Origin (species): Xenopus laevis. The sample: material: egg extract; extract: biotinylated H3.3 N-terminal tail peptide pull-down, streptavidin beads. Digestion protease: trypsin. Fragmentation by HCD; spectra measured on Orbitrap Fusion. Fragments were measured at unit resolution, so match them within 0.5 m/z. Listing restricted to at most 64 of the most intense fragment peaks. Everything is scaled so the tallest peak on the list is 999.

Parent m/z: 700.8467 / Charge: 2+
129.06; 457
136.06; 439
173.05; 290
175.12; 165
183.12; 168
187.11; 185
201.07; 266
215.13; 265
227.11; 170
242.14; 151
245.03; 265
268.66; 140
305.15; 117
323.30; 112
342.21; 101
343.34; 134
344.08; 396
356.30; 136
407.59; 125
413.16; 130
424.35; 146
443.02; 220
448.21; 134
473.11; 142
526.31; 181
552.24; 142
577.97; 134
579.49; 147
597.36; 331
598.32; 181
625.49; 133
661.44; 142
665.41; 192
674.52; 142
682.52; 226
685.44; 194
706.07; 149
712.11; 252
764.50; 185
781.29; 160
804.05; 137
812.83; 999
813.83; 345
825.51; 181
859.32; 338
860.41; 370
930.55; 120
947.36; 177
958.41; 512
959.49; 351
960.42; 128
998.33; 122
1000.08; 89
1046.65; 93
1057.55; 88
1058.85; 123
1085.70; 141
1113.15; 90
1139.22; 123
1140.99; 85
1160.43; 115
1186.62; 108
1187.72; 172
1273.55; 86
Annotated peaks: 175.12 is y(1)+ +R, 526.31 is y(4)+ +GFF, 597.36 is y(5)+ +A, 712.11 is y(6)+ +D, 859.32 is y(7)+ +F, 958.41 is y(8)+ +V, 1057.55 is y(9)+ +V, 1186.62 is y(10)+ +E, 215.13 is b(2)+ +VD, 344.08 is b(3)+ +E, 443.02 is b(4)+ +V, 305.15 is y(2)-NH3+, 187.11 is a(2)+, 959.49 is y(8)+ iso1
Top hit: VDEVVFDAGFFR
Probability: 0.99
Could also be: none
Mods: none; Chemical formula: C66H93N15O19; Calculated monoisotopic mass: 1399.6772 Da; Bonds covered: 8 of 11; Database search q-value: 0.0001; Residues whose order the peaks leave open: V1-D2, G9-F11